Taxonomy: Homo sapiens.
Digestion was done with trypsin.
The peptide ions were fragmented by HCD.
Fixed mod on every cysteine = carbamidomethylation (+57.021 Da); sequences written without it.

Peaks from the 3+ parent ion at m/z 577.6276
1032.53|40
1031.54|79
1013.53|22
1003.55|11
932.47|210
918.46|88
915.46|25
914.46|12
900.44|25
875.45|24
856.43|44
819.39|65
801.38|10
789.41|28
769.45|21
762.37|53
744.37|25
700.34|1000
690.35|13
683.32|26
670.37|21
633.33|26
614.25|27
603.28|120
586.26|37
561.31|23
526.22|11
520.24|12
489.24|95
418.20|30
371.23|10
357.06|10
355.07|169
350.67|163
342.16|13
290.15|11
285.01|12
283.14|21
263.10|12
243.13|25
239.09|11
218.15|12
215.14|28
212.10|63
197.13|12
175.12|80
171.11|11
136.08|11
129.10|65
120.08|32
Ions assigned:
- 700.34: y6
- 932.47: b8
- 350.67: y6^2
- 603.28: y5
- 489.24: y4
- 175.12: y1
- 1031.54: b9
- 212.10: internal PN
- 762.37: b6
- 856.43: y8
- 586.26: y5-NH3
- 120.08: Imm-F
- 418.20: y3
- 215.14: internal EI-CO
- 633.33: b5
- 683.32: y6-NH3
- 744.37: b6-H2O
- 243.13: internal EI
- 875.45: b7
- 1013.53: b9-H2O
- 283.14: internal PNA
- 342.16: y6-NH3^2
- 520.24: b4
- 263.10: b2
- 197.13: internal VP
- 914.46: b8-H2O
- 171.11: internal IG
- 1003.55: a9
- 290.15: y2
- 371.23: internal KEI
Shortlist:
1) FDKEIEIGVPNAQDR: 99%
Molecular formula: C75H119N21O26 | Precursor mass error: -1.5 ppm | Share of listed intensity explained: 77% | Bonds covered: 12 of 14 | From protein: ATPase family gene 2 protein homolog A (AFG2A, Q8NB90) | Position in protein: 515-529 | Species: Homo sapiens | Order not shown by the fragments: F1-D2, K3-E4